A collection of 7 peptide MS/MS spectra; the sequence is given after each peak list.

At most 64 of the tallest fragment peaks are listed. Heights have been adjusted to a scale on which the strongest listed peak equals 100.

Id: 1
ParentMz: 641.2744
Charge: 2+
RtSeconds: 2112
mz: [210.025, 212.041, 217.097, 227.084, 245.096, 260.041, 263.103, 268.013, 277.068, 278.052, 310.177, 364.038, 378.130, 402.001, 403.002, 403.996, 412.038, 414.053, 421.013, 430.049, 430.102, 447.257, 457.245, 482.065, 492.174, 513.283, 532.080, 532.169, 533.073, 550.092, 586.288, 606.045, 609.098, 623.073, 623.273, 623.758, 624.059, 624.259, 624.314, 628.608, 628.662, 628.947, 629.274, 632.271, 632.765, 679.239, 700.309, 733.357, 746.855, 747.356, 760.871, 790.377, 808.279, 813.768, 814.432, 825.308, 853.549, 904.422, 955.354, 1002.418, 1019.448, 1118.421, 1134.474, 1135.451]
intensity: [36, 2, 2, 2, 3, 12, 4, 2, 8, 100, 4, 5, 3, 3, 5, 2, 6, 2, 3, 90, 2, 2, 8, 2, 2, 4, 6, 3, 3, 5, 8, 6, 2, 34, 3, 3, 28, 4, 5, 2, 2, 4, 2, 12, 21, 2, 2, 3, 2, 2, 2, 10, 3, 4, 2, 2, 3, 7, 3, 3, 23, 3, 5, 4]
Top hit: FDDNGFEFYK
Estimated probability: 99%
Modifications: none | Chemical formula: C61H76N12O19 | Error: -0.6 ppm | Intensity explained: 24% | Cleavages seen: 8 of 9 | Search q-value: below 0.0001 | Measured neutral mass: 1280.534 Da | Residues the ladder does not order: Y9-K10
Fragment ions: 245.096 -> b2-H2O | 263.103 -> b2 | 310.177 -> y2 | 378.130 -> b3 | 457.245 -> y3 | 492.174 -> b4 | 532.169 -> b5-NH3 | 586.288 -> y4 | 632.271 -> p-H2O++ | 632.765 -> p-NH3++ | 679.239 -> b6-NH3 | 733.357 -> y5 | 790.377 -> y6 | 808.279 -> b7-NH3 | 825.308 -> b7 | 904.422 -> y7 | 955.354 -> b8-NH3 | 1002.418 -> y8-NH3 | 1019.448 -> y8 | 1118.421 -> b9-NH3 | 1134.474 -> y9

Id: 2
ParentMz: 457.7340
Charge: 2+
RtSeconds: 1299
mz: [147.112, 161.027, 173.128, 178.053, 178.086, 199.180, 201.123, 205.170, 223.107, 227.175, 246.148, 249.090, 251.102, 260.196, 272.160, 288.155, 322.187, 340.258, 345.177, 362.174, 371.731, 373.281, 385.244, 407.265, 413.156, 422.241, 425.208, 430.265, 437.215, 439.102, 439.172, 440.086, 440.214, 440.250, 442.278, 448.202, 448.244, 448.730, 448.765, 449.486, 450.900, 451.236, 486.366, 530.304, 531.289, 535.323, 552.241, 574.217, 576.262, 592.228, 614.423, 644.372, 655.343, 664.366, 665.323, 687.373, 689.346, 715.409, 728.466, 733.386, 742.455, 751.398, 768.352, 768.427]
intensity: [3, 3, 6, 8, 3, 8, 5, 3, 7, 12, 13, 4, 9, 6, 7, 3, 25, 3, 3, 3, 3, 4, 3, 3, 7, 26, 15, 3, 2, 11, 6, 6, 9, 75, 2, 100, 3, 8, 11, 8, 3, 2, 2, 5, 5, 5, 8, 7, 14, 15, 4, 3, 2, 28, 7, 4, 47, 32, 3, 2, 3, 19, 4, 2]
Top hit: YSEQFLK
Estimated probability: 90%
Modifications: none | Chemical formula: C43H63N9O13 | Error: -1.2 ppm | Intensity explained: 14% | Cleavages seen: 6 of 6 | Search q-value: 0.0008 | Measured neutral mass: 913.453 Da | Residues the ladder does not order: none
Fragment ions: 147.112 -> y1 | 223.107 -> a2 | 251.102 -> b2 | 260.196 -> y2 | 407.265 -> y3 | 448.730 -> p-H2O++ | 535.323 -> y4 | 664.366 -> y5 | 733.386 -> y6-H2O | 751.398 -> y6 | 768.352 -> b6

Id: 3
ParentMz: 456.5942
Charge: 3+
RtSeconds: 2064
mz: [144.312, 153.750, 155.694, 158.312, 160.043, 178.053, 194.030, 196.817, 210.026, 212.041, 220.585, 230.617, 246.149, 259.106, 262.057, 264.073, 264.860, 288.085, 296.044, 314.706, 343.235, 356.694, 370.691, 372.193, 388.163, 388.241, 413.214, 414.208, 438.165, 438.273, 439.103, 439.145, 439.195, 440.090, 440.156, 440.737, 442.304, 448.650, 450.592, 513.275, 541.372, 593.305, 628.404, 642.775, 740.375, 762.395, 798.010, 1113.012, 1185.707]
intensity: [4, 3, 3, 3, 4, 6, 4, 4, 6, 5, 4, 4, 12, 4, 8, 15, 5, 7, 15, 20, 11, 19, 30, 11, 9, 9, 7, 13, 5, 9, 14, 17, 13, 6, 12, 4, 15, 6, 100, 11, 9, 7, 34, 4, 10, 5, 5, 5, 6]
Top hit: GAHVDLFSVVPVK
Estimated probability: 90%
Modifications: none | Chemical formula: C64H102N16O17 | Error: -0.1 ppm | Intensity explained: 50% | Cleavages seen: 5 of 12 | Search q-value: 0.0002 | Measured neutral mass: 1366.761 Da | Residues the ladder does not order: G1-L6, P11-K13
Fragment ions: 314.706 -> y6++ | 343.235 -> y3 | 370.691 -> b7++ | 388.241 -> y7++ | 414.208 -> b8++ | 442.304 -> y4 | 450.592 -> p-H2O+++ | 513.275 -> b10++ | 541.372 -> y5 | 593.305 -> b6 | 628.404 -> y6 | 740.375 -> b7

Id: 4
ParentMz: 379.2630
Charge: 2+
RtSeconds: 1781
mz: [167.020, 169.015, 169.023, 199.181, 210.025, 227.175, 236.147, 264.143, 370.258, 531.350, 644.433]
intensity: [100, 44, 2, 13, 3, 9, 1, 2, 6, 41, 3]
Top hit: IISLALK
Estimated probability: 90%
Modifications: none | Chemical formula: C36H68N8O9 | Error: +0.7 ppm | Intensity explained: 32% | Cleavages seen: 2 of 6 | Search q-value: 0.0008 | Measured neutral mass: 756.511 Da | Residues the ladder does not order: S3-K7
Fragment ions: 199.181 -> a2 | 227.175 -> b2 | 370.258 -> p-H2O++ | 531.350 -> y5 | 644.433 -> y6

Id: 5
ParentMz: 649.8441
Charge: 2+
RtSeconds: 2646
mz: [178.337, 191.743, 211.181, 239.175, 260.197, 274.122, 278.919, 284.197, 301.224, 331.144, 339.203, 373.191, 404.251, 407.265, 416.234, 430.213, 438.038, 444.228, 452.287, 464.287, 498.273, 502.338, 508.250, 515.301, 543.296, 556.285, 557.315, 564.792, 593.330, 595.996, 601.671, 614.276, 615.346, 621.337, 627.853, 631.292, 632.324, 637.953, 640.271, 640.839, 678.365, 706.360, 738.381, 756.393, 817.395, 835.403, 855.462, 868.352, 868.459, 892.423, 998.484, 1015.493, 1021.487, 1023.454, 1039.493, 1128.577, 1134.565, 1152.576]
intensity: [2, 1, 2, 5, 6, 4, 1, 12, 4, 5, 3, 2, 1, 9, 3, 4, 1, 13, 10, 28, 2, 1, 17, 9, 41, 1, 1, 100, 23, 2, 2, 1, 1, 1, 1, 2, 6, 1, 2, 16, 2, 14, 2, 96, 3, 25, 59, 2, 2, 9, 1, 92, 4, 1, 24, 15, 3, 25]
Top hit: GLLC[+57.0215]VYEGFLK
Estimated probability: 99%
Modifications: carbamidomethylation on C4 | Chemical formula: C61H95N13O16S | Error: -0.3 ppm | Intensity explained: 91% | Cleavages seen: 10 of 10 | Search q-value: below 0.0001 | Measured neutral mass: 1297.674 Da | Residues the ladder does not order: none
Fragment ions: 260.197 -> y2 | 274.122 -> internal LC[+57.0215] | 284.197 -> b3 | 373.191 -> internal LC[+57.0215]V | 407.265 -> y3 | 416.234 -> a4 | 444.228 -> b4 | 464.287 -> y4 | 508.250 -> y8++ | 515.301 -> a5 | 543.296 -> b5 | 564.792 -> y9++ | 593.330 -> y5 | 621.337 -> y10++ | 640.839 -> p-H2O++ | 678.365 -> a6 | 706.360 -> b6 | 738.381 -> y6-H2O | 756.393 -> y6 | 817.395 -> b7-H2O | 835.403 -> b7 | 855.462 -> y7 | 892.423 -> b8 | 1015.493 -> y8 | 1021.487 -> b9-H2O | 1039.493 -> b9 | 1128.577 -> y9 | 1134.565 -> b10-H2O | 1152.576 -> b10

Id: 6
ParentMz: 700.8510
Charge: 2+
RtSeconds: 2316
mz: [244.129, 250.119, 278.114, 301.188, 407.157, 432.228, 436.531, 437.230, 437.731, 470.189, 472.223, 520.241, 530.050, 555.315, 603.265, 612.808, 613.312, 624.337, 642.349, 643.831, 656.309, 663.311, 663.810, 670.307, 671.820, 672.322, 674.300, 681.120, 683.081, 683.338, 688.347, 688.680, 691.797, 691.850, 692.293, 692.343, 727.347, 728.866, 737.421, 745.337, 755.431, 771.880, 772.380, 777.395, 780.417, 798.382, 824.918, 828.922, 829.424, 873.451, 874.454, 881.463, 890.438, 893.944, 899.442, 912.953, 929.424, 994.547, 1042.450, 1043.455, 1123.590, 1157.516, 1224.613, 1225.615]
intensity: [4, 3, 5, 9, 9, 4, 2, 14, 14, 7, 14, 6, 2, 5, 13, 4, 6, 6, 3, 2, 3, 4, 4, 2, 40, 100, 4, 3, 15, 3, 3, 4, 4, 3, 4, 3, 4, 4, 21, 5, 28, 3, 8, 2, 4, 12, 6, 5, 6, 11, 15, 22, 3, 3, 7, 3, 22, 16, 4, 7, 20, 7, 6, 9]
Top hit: NYEITDYLLEK
Estimated probability: 99%
Modifications: none | Chemical formula: C64H97N13O22 | Error: +0.2 ppm | Intensity explained: 16% | Cleavages seen: 5 of 10 | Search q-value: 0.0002 | Measured neutral mass: 1399.687 Da | Residues the ladder does not order: D6-K11
Fragment ions: 250.119 -> a2 | 278.114 -> b2 | 407.157 -> b3 | 432.228 -> y7-H2O++ | 520.241 -> b4 | 643.831 -> y10++ | 691.850 -> p-H2O++ | 692.343 -> p-NH3++ | 780.417 -> y6 | 881.463 -> y7 | 994.547 -> y8 | 1123.590 -> y9

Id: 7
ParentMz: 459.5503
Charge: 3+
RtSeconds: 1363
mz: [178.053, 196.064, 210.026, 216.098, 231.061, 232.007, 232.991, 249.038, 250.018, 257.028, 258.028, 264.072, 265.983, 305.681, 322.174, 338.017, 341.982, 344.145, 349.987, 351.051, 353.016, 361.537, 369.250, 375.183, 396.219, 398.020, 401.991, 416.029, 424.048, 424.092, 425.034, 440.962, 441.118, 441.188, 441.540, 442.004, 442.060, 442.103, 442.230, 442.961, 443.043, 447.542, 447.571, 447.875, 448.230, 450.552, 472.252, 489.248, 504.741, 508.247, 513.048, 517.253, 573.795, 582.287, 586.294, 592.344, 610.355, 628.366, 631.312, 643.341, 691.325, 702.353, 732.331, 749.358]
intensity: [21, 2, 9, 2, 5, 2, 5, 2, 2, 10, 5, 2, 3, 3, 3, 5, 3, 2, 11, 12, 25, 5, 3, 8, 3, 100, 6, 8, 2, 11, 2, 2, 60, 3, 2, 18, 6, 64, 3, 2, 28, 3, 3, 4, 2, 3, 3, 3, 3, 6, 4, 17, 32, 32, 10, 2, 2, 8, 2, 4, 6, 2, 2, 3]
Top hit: DDIEHMSSLTTK
Estimated probability: 90%
Modifications: none | Chemical formula: C56H93N15O23S | Error: +0.1 ppm | Intensity explained: 10% | Cleavages seen: 3 of 11 | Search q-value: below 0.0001 | Measured neutral mass: 1375.629 Da | Residues the ladder does not order: E4-K12
Fragment ions: 231.061 -> b2 | 344.145 -> b3 | 508.247 -> y9-H2O++ | 517.253 -> y9++ | 573.795 -> y10++ | 631.312 -> y11++

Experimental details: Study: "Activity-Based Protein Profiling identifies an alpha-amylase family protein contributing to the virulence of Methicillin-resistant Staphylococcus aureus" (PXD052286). Sample source (organism): Staphylococcus aureus. Activity-based protein profiling was used to find active retaining glycosidases in methicillin-resistant Staphylococcus aureus as possible drug targets. Live USA300 JE2 cells were labelled with a cocktail of three biotinylated glycosidase probes or with DMSO vehicle, in three biological replicates, and the probe-bound proteins were enriched on streptavidin and identified by LC-MS/MS. Candidate enzymes were then tested by CRISPRi silencing for growth, biofilm formation and virulence. Conditions of this sample: strain: USA300 JE2; material: cells; medium: tryptic soy agar with 100 mM MgCl2; time: 24 h growth; extract: streptavidin enrichment of probe-labelled proteins. Digestion of the proteins employed trypsin. Data were collected with CID fragmentation on LTQ Orbitrap.